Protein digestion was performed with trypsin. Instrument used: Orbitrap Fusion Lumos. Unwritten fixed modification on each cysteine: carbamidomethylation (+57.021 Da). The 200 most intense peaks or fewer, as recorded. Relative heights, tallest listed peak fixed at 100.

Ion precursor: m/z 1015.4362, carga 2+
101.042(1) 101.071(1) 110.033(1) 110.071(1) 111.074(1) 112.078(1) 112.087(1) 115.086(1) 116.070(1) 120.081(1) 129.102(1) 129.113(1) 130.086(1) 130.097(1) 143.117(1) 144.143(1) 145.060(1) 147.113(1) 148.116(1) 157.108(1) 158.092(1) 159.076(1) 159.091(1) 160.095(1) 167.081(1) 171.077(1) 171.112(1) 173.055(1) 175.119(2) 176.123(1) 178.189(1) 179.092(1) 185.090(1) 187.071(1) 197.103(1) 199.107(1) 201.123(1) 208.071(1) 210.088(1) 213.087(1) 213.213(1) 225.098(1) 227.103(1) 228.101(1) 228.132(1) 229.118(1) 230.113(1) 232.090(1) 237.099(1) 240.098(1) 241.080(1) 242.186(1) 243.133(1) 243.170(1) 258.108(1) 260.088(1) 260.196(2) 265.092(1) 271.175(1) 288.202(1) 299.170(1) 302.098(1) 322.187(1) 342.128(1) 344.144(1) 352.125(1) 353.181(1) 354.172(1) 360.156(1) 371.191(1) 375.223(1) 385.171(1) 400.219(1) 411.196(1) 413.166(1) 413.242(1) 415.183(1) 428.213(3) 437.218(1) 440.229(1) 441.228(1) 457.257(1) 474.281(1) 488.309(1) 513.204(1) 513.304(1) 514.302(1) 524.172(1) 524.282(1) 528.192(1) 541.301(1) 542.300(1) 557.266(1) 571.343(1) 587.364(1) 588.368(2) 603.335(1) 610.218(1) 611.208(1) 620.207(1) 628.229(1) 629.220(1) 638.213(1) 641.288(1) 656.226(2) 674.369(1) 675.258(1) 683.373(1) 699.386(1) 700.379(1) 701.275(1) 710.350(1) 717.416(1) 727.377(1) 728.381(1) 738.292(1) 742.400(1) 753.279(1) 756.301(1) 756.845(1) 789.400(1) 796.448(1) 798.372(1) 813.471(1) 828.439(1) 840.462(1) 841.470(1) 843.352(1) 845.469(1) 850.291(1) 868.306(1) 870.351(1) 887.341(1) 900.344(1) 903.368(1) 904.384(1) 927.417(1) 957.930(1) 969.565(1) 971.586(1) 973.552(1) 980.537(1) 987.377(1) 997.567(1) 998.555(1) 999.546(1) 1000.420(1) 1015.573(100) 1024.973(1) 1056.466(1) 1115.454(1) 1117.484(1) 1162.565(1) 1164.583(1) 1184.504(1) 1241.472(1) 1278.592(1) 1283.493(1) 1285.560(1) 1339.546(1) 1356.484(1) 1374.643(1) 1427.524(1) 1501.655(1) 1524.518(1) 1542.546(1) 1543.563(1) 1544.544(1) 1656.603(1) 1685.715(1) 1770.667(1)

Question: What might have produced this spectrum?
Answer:
* DGSGDSHPDFPEDADIDLK	99%

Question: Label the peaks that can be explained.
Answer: 147.113 is y1, 260.196 is y2, 375.223 is y3, 488.309 is y4, 603.335 is y5, 674.369 is y6, 789.400 is y7, 1162.565 is y10, 1374.643 is y12, 957.930 is y18(2+), 173.055 is b2, 260.088 is b3, 656.226 is b7, 753.279 is b8, 868.306 is b9, 1241.472 is b12, 1356.484 is b13, 1427.524 is b14, 1542.546 is b15, 1770.667 is b17, 129.102 is y1-18, 130.086 is y1-17, 242.186 is y2-18, 243.170 is y2-17, 638.213 is b7-18, 850.291 is b9-18, 145.060 is a2, 232.090 is a3, 628.229 is a7, 302.098 is int DAD, 342.128 is int PED, 344.144 is int DID, 360.156 is int PDF, 413.166 is int PEDA, 415.183 is int DADI, 528.192 is int PEDAD, 701.275 is int PDFPED, 110.071 is Imm-H, 120.081 is Imm-F, 111.074 is Imm-H isotope, 148.116 is y1 isotope

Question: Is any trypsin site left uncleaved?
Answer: Count: 0.

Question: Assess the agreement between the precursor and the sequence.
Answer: From the calculated m/z, 1015.4347, an error of +1.5 ppm follows.

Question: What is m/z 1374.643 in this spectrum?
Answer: mz=1374.643; ion=y12; description=the last 12 residues (PDFPEDADIDLK), charge 1+

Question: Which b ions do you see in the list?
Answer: b2, b3, b7, b8, b9, b12, b13, b14, b15 and b17.